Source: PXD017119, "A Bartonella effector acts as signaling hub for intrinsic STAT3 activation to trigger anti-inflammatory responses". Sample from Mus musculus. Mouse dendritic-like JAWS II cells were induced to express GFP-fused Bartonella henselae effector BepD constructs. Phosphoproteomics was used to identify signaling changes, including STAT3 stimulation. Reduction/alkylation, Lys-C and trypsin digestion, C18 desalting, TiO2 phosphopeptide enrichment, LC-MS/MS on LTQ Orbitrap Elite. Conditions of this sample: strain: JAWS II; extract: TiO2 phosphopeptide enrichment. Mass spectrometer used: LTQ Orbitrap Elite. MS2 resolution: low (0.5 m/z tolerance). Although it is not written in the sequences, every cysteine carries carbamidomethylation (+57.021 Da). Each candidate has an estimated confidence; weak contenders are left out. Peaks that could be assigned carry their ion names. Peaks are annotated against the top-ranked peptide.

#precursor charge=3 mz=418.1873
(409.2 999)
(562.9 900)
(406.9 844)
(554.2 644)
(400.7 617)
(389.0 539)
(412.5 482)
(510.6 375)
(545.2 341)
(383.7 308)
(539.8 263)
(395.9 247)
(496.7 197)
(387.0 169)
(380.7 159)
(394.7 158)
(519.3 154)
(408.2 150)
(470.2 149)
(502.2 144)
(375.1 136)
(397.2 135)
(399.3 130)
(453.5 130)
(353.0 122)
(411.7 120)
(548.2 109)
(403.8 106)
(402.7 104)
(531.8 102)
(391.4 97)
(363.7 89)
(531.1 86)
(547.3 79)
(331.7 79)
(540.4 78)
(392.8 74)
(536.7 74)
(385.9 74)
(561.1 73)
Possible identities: not identified
Measured neutral mass: 1251.540 Da